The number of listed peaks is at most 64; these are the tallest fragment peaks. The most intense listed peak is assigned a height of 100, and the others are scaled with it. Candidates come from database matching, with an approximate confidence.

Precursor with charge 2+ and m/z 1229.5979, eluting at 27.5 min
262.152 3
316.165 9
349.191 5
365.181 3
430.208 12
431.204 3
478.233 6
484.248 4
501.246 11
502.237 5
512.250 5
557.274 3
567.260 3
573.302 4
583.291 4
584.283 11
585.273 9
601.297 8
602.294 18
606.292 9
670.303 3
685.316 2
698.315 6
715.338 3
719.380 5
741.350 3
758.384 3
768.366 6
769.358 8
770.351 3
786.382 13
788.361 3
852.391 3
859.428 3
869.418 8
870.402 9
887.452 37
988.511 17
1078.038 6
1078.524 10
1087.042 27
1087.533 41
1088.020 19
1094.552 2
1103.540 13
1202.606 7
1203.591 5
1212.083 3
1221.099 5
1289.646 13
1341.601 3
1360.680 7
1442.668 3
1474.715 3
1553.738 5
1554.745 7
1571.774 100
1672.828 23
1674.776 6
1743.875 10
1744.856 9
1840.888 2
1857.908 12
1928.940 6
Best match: EGVPFANATPNASVDTPALQEMAK, 99%
Mass error: -1.4 ppm
Matched intensity: 76%
Bond coverage: 17 of 23
Source protein: Myo-inositol-1-phosphate synthase (MXAN_0452, Q1DF51)
Species: Myxococcus xanthus
Measured neutral mass: 2457.181 Da
Stretches of unproven order: E1-V3, P4-F5, P17-A18, M22-K24
Peak identities:
m/z 1571.774: y15
m/z 887.452: y8
m/z 1087.042: y21^2
m/z 1672.828: y16
m/z 602.294: internal-PFANAT
m/z 988.511: y9
m/z 786.382: b8
m/z 1103.540: y10
m/z 1289.646: y12
m/z 430.208: internal-PFAN
m/z 1857.908: y18
m/z 501.246: internal-PFANA
m/z 1078.524: y21-17^2
m/z 1743.875: y17
m/z 316.165: internal-PFA
m/z 606.292: y5
m/z 870.402: b9-17
m/z 601.297: b6
m/z 769.358: b8-17
m/z 869.418: b9-18
m/z 1202.606: y11
m/z 1360.680: y13
m/z 1554.745: y15-17
m/z 768.366: b8-18
m/z 698.315: b7-17
m/z 1078.038: y21-18^2
m/z 478.233: y4
m/z 1928.940: y19
m/z 512.250: b5-18
m/z 349.191: y3
m/z 502.237: internal-LQEM
m/z 1221.099: prec-17^2
m/z 1553.738: b16-18
m/z 719.380: y6
m/z 573.302: a6
m/z 583.291: b6-18
m/z 1474.715: y14
m/z 758.384: a8
m/z 715.338: b7
m/z 365.181: b4-18
m/z 1840.888: y18-17

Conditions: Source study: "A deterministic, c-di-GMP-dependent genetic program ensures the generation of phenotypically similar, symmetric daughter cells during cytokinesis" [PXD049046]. Biological source: Myxococcus xanthus. For digestion, trypsin was used. Instrument: Orbitrap Exploris 480, HCD.